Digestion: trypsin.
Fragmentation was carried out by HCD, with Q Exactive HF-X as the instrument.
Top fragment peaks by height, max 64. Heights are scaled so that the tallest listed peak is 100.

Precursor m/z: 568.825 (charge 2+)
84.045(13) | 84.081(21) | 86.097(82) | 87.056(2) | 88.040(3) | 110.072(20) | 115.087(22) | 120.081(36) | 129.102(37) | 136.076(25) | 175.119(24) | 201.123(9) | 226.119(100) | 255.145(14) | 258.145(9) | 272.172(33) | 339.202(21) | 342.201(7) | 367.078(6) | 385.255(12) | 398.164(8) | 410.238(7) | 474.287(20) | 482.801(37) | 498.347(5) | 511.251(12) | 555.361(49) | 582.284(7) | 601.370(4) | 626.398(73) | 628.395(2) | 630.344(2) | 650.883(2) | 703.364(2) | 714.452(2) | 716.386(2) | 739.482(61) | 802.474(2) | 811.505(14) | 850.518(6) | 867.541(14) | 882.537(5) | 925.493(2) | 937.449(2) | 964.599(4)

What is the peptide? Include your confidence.
1. GDPQLAGLIPR 0.99

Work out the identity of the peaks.
175.119 y1 | 272.172 y2 | 385.255 y3 | 555.361 y5 | 626.398 y6 | 739.482 y7 | 867.541 y8 | 964.599 y9 | 482.801 y9²⁺ | 398.164 b4 | 511.251 b5 | 582.284 b6 | 255.145 y2-NH3 | 850.518 y8-NH3 | 474.287 y9-NH3²⁺ | 226.119 int(PQ) | 339.202 int(PQL) | 410.238 int(PQLA) | 84.045 immonium Q-NH3 | 86.097 immonium L/I | 88.040 immonium D

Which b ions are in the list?
b4, b5 and b6.

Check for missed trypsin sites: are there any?
Zero.

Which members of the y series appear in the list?
y1, y2, y3, y5, y6, y7, y8 and y9.